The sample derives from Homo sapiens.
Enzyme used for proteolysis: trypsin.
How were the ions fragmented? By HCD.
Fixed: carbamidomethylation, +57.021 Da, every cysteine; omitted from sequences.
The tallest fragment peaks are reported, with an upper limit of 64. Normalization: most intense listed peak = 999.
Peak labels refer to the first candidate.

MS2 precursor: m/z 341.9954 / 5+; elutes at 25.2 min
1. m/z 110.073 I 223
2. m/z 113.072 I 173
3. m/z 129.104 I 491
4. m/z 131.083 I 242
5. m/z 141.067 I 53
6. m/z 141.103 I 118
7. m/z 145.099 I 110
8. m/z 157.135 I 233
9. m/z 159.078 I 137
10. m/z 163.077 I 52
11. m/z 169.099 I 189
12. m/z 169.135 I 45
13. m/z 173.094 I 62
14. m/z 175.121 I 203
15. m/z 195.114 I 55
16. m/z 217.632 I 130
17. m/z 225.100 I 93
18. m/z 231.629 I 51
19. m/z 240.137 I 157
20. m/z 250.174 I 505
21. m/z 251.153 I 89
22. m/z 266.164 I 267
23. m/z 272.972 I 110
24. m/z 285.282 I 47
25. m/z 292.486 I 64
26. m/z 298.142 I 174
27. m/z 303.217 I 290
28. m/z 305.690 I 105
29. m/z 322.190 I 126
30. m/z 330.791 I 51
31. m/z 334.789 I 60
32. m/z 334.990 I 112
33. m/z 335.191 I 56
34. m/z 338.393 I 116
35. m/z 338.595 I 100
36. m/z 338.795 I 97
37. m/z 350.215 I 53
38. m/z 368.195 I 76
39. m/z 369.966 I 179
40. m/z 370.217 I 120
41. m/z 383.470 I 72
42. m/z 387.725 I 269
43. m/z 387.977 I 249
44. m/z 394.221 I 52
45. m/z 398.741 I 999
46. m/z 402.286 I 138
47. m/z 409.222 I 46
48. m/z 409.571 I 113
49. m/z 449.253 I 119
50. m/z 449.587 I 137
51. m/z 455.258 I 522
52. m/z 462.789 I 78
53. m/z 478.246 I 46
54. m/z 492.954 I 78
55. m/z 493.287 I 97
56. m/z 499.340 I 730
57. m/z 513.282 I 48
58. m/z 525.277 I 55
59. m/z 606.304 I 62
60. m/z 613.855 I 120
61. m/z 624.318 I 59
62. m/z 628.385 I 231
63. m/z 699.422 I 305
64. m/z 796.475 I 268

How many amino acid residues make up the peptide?
Number of residues: 16.

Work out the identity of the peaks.
m/z 175.121: y1+ +R
m/z 303.217: y2+ +K
m/z 402.286: y3+ +V
m/z 499.340: y4+ +P
m/z 250.174: y4++
m/z 628.385: y5+ +E
m/z 699.422: y6+ +A
m/z 350.215: y6++
m/z 796.475: y7+ +P
m/z 398.741: y7++
m/z 266.164: y7+++
m/z 462.789: y8++ +K
m/z 613.855: y11++ +SSQ
m/z 409.571: y11+++
m/z 455.258: y12+++ +H
m/z 492.954: y13+++ +L
m/z 159.078: b2+ +GT
m/z 305.690: y5-H2O++
m/z 141.067: b2-H2O+
m/z 231.629: b5-H2O++
m/z 131.083: a2+
m/z 338.393: p-H2O^5
m/z 338.595: p-NH3^5
m/z 141.103: internal PA-CO
m/z 145.099: internal TA-CO
m/z 169.099: internal PA
m/z 173.094: internal TA
m/z 225.100: internal HS
m/z 251.153: internal LH
m/z 298.142: internal PAE
m/z 322.190: internal ALH
m/z 409.222: internal ALHS
m/z 110.073: imm. H
m/z 338.795: p-NH3^5 isotope
m/z 493.287: y13+++ isotope

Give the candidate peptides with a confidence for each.
- GTALHSSQKPAEPVKR	99%

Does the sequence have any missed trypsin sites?
1, located after K15.

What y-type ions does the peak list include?
y1, y2, y3, y4, y5, y6, y7, y8, y11, y12 and y13.

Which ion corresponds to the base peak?
Ion: y7++. m/z: 398.741. Corresponds to the last 7 residues (PAEPVKR), charge 2+.